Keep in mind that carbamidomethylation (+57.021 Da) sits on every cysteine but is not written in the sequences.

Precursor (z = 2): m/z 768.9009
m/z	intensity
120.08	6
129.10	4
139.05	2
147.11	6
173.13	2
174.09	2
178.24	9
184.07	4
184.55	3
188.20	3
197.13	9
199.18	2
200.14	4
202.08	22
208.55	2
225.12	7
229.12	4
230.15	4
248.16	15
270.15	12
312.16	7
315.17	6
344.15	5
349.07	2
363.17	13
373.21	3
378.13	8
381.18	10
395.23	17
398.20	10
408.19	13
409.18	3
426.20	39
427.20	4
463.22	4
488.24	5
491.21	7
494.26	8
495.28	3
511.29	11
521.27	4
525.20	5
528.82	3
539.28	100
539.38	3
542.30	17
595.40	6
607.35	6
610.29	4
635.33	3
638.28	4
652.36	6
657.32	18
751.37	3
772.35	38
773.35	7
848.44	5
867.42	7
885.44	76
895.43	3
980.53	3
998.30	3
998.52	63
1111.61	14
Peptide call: (-17.03)-QLSNLLLDDFFTK
Certainty: near certain, 99%
Other candidates: none
PTMs: cyclisation to pyroglutamate on the N-terminus
Elemental formula: C72H109N15O22
Mass error: +0.1 ppm
Intensity explained: 78%
Bonds covered: 11 of 12
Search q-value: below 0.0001
Protein match: 6-phosphogluconate dehydrogenase, decarboxylating (T25B9.9, Q17761)
Organism: Caenorhabditis elegans
Precursor neutral mass: 1535.787 Da
Order taken from the database: Q1-L2
Fragment annotation: 120.08: imm(F), 129.10: y1-H2O, 147.11: y1, 174.09: int. SN-CO, 184.07: int. SN-H2O, 197.13: a2, 202.08: int. SN, 225.12: b2, 229.12: int. LD, 230.15: y2-H2O, 248.16: y2, 312.16: b3, 315.17: int. LSN, 378.13: int. DDF, 395.23: y3, 398.20: a4, 408.19: b4-H2O, 426.20: b4, 491.21: int. LDDF, 511.29: a5, 521.27: b5-H2O, 525.20: int. DDFF, 539.28: b5, 542.30: y4, 652.36: b6, 657.32: y5, 772.35: y6, 867.42: y7-H2O, 885.44: y7, 998.52: y8, 1111.61: y9

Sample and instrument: Sample origin: Caenorhabditis elegans. Protein digestion was performed with trypsin. Spectra were acquired by HCD fragmentation; the instrument was Orbitrap Fusion Lumos.